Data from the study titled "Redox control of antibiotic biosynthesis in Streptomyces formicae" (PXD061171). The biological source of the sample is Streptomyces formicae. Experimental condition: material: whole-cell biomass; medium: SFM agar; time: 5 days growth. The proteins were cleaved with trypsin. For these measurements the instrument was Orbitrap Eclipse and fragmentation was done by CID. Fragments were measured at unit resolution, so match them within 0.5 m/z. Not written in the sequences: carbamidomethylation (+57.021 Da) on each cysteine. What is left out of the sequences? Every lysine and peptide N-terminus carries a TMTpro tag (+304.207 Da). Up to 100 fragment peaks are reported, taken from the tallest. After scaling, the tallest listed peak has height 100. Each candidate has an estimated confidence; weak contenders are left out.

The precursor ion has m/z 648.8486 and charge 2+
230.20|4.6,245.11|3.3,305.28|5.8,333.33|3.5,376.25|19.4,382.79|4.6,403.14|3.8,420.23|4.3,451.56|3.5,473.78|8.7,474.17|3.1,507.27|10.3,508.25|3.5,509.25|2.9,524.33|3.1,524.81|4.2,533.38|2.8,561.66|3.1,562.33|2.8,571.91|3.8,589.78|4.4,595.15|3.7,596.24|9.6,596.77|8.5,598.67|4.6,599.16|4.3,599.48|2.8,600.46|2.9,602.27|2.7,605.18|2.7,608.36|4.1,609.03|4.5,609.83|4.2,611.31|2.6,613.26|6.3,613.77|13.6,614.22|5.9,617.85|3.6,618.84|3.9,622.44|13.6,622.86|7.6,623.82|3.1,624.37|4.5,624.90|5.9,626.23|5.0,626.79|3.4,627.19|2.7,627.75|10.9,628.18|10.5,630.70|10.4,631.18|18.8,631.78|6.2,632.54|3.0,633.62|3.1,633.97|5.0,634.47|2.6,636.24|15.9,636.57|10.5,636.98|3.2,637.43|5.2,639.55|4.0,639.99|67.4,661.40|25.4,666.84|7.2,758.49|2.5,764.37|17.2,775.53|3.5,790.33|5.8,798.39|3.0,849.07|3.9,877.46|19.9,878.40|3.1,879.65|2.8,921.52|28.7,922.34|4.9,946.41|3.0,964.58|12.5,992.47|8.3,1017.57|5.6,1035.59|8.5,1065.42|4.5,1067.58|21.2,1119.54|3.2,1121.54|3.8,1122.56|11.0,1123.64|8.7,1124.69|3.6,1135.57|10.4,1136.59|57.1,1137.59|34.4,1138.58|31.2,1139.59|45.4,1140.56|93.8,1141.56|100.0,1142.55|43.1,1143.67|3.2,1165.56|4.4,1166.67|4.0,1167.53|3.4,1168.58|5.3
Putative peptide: AMEQLSASR
How sure: 0.99
Monoisotopic mass: 1295.6828 Da; Error: -0.1 ppm; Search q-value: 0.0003; Organism: Streptomyces formicae; Observed mass: 1295.683 Da; Residues whose order the peaks leave open: none
What each peak is: 245.11 = y2-17, 333.33 = y3, 376.25 = b1, 420.23 = y4, 507.27 = b2, 508.25 = b2 iso1, 533.38 = y5, 608.36 = a3, 636.24 = b3, 639.99 = prec-18^2, 661.40 = y6, 764.37 = b4, 790.33 = y7, 877.46 = b5, 878.40 = b5 iso1, 921.52 = y8, 922.34 = y8 iso1, 946.41 = b6-18, 964.58 = b6, 1017.57 = b7-18, 1035.59 = b7, 1122.56 = b8, 1123.64 = b8 iso1